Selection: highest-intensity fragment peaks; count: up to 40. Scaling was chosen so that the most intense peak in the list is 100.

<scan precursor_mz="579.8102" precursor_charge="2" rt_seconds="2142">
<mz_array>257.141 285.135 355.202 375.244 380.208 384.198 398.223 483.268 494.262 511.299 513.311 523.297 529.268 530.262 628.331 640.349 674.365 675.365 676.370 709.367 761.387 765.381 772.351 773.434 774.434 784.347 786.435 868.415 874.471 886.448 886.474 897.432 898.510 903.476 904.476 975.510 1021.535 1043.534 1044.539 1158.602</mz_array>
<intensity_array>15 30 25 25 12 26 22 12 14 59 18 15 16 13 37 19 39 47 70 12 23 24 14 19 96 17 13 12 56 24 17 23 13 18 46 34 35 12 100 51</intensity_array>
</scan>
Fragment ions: [(511.299, "b4"), (874.471, "y7"), (1158.602, "prec"), (1021.535, "y8"), (285.135, "b2"), (761.387, "y6"), (897.432, "b7-18"), (398.223, "b3"), (640.349, "b5"), (257.141, "a2"), (530.262, "LIEC[Propionamide] internal"), (380.208, "b3-18")]
Rank 1: HFLIEC[Propionamide]TPK, probability 99%
Mods: propionamide on C6 | Bond coverage: 5 of 8 | Protein's organism: Homo sapiens | Measured neutral mass: 1157.606 Da | Order not fixed by the main ion series: C6-K9

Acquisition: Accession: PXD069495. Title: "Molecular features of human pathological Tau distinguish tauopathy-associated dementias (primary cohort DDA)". This one is from Homo sapiens. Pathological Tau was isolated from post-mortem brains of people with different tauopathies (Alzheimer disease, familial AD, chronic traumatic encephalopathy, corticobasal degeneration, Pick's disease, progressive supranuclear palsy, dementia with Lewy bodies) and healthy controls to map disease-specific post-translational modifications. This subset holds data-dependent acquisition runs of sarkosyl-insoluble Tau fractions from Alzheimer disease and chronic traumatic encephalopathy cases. Sample details: material: cerebral cortex; clinical group: chronic traumatic encephalopathy; extract: sarkosyl-insoluble fraction. The digest was prepared with trypsin. The data come from timsTOF Pro.